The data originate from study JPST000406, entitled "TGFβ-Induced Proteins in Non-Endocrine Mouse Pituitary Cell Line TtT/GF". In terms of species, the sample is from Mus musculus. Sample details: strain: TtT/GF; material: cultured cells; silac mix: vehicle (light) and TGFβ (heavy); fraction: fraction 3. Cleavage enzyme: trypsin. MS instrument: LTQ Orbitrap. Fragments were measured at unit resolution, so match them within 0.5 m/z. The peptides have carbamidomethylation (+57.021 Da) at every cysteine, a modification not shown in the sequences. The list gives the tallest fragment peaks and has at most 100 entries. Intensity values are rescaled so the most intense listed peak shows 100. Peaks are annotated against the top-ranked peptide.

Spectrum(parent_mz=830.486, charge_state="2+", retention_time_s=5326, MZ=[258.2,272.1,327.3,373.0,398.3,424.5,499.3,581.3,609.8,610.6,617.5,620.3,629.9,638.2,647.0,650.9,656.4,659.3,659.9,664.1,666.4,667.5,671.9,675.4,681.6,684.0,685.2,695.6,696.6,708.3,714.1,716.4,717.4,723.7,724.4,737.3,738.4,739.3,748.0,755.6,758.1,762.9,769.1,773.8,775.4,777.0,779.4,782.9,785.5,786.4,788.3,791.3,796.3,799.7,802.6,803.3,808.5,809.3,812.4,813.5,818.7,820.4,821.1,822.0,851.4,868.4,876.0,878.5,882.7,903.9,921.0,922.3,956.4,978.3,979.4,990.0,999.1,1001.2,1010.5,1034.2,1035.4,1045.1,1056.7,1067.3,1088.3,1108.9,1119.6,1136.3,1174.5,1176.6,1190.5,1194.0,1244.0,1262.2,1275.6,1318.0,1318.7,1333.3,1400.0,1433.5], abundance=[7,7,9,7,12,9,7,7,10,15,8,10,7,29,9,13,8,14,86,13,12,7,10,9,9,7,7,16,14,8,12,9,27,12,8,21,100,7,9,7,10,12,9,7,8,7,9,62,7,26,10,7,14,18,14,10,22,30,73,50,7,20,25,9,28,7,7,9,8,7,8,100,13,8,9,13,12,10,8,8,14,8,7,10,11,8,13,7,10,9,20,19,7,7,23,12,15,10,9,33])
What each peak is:
- 327.3: y3
- 398.3: y4
- 681.6: y7
- 851.4: y9
- 1035.4: y11
- 1318.7: y14
- 659.9: y14++
- 1433.5: y15
- 717.4: y15++
- 773.8: y16++
- 809.3: b8
- 979.4: b10
- 791.3: b8-H2O
- 738.4: y8 or b7
- 922.3: y10 or b9
Suggested sequence: ILDPEGLALGAVIASSK(+6.02)
Estimated probability: 99%
Formula: C68[13C]6H128N18O24 | Calculated monoisotopic mass: 1658.9550 Da | Matched intensity: 31% | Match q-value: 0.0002 | Protein match: pre-rRNA 2'-O-ribose RNA methyltransferase FTSJ3 (Ftsj3, Q9DBE9) | Residues: 653-669 | Precursor neutral mass: 1658.957 Da | Residues whose order the peaks leave open: P4-G6, L7-A8, L9-G10, A11-I13, S15-K17